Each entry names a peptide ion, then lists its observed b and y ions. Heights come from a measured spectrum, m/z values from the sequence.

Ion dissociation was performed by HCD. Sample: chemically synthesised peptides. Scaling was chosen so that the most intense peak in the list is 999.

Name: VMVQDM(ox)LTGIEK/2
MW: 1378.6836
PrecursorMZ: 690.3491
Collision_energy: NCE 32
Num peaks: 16
147.113 150 y(1)
231.116 999 b(2)
276.155 170 y(2)
330.185 70 b(3)
389.239 50 y(3)
446.261 270 y(4)
458.243 20 b(4)
525.760 100 y(9) 2+
547.309 280 y(5)
575.295 120 y(10) 2+
660.393 130 y(6)
807.428 150 y(7)
922.455 490 y(8)
1050.514 380 y(9)
1149.582 340 y(10)
1280.622 50 y(11)

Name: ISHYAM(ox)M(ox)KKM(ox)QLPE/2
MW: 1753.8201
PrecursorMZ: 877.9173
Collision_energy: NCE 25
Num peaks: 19
245.113 190 y(2)
338.182 60 b(3)
358.197 30 y(3)
501.246 40 b(4)
572.283 30 b(5)
699.322 70 b(11) 2+
709.330 10 y(11) 2+
719.318 20 b(6)
755.864 999 b(12) 2+
761.386 10 y(6)
777.859 90 y(12) 2+
804.391 60 b(13) 2+
821.375 30 y(13) 2+
866.354 20 b(7)
889.481 10 y(7)
994.448 20 b(8)
1122.543 20 b(9)
1254.589 20 y(10)
1510.721 40 b(12)

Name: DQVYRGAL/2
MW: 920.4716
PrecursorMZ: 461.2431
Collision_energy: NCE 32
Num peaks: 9
132.102 100 y(1)
244.093 470 b(2)
343.161 20 b(3)
416.262 100 y(4)
579.325 649 y(5)
662.326 10 b(5)
678.393 999 y(6)
719.347 10 b(6)
806.452 30 y(7)

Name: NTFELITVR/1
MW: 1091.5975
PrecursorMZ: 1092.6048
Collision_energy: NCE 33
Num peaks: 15
175.119 669 y(1)
216.098 220 b(2)
274.187 120 y(2)
363.166 190 b(3)
375.235 130 y(3)
488.319 100 y(4)
492.209 999 b(4)
601.403 579 y(5)
605.293 529 b(5)
718.377 120 b(6)
730.446 50 y(6)
819.425 70 b(7)
877.514 70 y(7)
918.493 20 b(8)
978.562 40 y(8)

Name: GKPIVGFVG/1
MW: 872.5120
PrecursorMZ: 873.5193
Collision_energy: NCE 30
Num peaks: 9
175.108 70 y(2)
186.124 400 b(2)
283.176 130 b(3)
396.261 390 b(4)
495.329 649 b(5)
552.350 160 b(6)
688.403 999 y(7)
699.419 629 b(7)
798.487 529 b(8)

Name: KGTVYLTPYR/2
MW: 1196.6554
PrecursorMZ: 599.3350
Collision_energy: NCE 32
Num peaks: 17
175.119 170 y(1)
186.124 220 b(2)
287.171 90 b(3)
325.187 20 y(5) 2+
338.182 10 y(2)
386.240 130 b(4)
435.235 250 y(3)
536.283 360 y(4)
549.303 50 b(5)
649.367 450 y(5)
662.387 50 b(6)
763.435 50 b(7)
812.430 999 y(6)
911.499 310 y(7)
1012.546 270 y(8)
1023.551 20 b(9)
1069.568 739 y(9)

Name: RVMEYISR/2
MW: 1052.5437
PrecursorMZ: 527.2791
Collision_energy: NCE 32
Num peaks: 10
175.119 999 y(1)
262.151 100 y(2)
516.260 639 b(4)
538.298 470 y(4)
667.341 170 y(5)
679.323 919 b(5)
792.407 689 b(6)
798.381 899 y(6)
879.439 629 b(7)
897.450 999 y(7)

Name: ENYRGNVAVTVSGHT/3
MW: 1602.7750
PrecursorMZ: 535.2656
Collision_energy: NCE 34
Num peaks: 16
120.066 789 y(1)
129.066 200 y(2) 2+
257.124 539 y(2)
314.146 300 y(3)
367.664 140 b(6) 2+
401.178 999 y(4)
417.199 140 b(7) 2+
452.717 120 b(8) 2+
500.246 579 y(5)
601.294 989 y(6)
700.362 579 y(7)
734.322 789 b(6)
771.400 150 y(8)
833.390 519 b(7)
904.427 859 b(8)
1003.496 110 b(9)

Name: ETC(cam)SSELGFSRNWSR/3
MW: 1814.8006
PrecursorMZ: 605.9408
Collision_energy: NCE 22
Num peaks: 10
231.098 80 b(2)
403.207 100 y(6) 2+
476.741 70 y(7) 2+
505.252 400 y(8) 2+
561.794 270 y(9) 2+
626.315 360 y(10) 2+
669.831 619 y(11) 2+
713.347 999 y(12) 2+
793.362 639 y(13) 2+
843.886 20 y(14) 2+